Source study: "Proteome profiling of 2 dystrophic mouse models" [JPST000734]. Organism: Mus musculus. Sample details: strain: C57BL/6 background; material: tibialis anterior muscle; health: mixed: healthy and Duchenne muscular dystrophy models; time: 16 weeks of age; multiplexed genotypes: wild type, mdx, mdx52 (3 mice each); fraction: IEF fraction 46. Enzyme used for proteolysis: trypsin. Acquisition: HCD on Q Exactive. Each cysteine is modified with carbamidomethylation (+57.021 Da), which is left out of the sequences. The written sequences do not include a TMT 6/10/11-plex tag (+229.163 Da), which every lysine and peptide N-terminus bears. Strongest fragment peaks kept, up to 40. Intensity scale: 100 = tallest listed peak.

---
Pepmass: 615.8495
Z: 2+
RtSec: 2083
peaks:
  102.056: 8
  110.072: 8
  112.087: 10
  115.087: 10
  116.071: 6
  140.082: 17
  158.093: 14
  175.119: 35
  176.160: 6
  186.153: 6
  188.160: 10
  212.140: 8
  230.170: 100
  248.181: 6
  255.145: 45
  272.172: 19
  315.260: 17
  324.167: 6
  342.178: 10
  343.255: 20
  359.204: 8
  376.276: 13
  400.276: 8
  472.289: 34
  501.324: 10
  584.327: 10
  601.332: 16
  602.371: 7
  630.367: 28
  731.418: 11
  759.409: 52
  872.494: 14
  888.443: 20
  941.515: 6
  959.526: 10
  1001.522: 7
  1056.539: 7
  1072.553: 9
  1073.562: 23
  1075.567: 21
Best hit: LGTEEISPR
Estimated confidence: very strong, 99%
Could also be: n/a
Mods: only the fixed ones
Formula: C50[13C]4H92N13[15N]O18
Precursor error: +2.1 ppm
Explained intensity: 74%
Bonds covered: 8 of 8
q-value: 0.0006
From protein: Unconventional myosin-Ic (Myo1c, Q9WTI7)
Protein positions: 901-909
Interpreted peaks: 102.06: immonium E | 112.09: immonium R-NH3 | 158.09: y1-NH3 | 175.12: y1 | 230.17: cleaved tag | 255.15: y2-NH3 | 272.17: y2 | 315.26: a1 | 342.18: y3-NH3 | 343.26: b1 | 359.20: y3 | 400.28: b2 | 472.29: y4 | 501.32: b3 | 601.33: y5 | 602.37: a4 | 630.37: b4 | 731.42: a5 | 759.41: b5 | 872.49: b6 | 888.44: y8 | 941.52: b7-H2O | 959.53: b7